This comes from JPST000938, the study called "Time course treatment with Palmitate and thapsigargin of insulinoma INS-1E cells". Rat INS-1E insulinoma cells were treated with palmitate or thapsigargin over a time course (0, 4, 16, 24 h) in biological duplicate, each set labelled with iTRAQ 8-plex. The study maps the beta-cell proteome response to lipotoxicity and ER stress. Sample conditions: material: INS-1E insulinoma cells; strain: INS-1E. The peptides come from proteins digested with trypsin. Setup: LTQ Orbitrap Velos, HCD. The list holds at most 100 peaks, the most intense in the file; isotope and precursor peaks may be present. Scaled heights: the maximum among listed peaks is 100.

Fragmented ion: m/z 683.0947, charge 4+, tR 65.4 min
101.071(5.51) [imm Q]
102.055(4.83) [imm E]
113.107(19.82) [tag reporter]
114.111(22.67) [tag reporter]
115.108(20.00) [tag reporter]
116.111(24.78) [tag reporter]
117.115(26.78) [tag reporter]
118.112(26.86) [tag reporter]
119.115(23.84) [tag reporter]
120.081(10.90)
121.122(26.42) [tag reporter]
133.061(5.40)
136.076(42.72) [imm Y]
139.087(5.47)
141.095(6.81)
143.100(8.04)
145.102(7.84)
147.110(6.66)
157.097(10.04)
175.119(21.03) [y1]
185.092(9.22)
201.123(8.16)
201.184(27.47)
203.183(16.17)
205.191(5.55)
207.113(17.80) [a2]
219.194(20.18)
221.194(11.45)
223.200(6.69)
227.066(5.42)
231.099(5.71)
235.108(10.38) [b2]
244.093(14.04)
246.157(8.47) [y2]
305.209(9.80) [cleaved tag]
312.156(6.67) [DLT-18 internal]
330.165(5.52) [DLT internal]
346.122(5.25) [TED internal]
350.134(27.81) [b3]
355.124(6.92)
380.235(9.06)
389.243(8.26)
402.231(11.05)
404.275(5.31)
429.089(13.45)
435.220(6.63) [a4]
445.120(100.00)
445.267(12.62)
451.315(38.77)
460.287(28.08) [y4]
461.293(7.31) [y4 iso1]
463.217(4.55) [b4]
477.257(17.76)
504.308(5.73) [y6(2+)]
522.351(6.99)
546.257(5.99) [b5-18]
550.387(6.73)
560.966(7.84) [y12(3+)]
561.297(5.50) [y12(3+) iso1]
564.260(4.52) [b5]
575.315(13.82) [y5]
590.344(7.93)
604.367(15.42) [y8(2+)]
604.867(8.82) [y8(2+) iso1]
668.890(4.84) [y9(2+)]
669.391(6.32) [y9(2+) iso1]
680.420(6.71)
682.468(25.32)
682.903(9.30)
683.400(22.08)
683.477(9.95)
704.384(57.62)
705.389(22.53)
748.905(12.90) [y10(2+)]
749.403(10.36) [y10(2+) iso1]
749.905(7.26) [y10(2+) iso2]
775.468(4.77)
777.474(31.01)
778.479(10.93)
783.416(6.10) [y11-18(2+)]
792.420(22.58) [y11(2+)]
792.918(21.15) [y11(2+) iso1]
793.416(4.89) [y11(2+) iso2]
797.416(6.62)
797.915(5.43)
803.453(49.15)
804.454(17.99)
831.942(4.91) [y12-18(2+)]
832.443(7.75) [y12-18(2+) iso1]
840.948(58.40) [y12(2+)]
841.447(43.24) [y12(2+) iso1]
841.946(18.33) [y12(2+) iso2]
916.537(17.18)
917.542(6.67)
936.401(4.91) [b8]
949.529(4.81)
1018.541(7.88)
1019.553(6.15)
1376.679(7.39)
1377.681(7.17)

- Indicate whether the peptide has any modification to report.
  Yes, modified as follows: carbamidomethylation on C12 and an iTRAQ 8-plex tag on K16.

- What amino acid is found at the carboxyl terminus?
  Arginine, R.

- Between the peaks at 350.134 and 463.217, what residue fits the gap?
  Gap 113.083: leucine or isoleucine (L/I), residue mass 113.084.

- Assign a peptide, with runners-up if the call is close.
  YADLTEDQLPSC(+57.02)ESLK(+304.21)DTIAR, probability 0.99

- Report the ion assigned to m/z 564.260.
  m/z 564.260 is b5: the first 5 residues (YADLT), charge 1+.

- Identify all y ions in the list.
  y1, y2, y4, y5, y6, y8, y9, y10, y11 and y12.

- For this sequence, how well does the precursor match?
  Calculated m/z: 683.0956; error: -1.3 ppm.